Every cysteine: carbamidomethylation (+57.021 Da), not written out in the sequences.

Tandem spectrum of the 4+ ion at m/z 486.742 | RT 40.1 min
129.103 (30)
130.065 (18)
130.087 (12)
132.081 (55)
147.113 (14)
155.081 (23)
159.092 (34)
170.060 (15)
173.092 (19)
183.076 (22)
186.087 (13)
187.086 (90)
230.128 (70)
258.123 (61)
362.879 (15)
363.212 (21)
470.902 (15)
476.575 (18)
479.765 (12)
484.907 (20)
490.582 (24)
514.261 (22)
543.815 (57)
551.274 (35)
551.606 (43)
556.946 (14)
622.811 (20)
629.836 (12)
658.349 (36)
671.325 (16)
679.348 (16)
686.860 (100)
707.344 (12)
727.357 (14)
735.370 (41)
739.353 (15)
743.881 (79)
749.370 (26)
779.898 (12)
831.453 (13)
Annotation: y1 (147.113); y8 (831.453); y10(2+) (543.815); y10(3+) (362.879); y12(2+) (629.836); y13(2+) (658.349); y14(2+) (686.860); y15(2+) (743.881); b2 (258.123); y1-H2O (129.103); y1-NH3 (130.087); y15-NH3(2+) (735.370); a2 (230.128); internal-AN (186.087); imm W (159.092)
Suggested sequence: AWEANGGGDVRASPRAMAK
P(correct): 0.90
Modifications: none; Calculated mass: 1942.9432 Da; Explained intensity: 50%; Bonds covered: 8 of 18; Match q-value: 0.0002; Organism: Trichoplusia ni

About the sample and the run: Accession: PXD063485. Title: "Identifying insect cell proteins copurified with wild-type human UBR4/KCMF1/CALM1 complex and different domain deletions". Material from Trichoplusia ni was analysed. Sample details: strain: High Five cells; material: purified recombinant human UBR4/KCMF1/CALM1 complex with copurified insect proteins; extract: HisTrap affinity and size-exclusion purification. Cleavage enzyme: trypsin. Spectra from Orbitrap Exploris 480, fragmentation method HCD.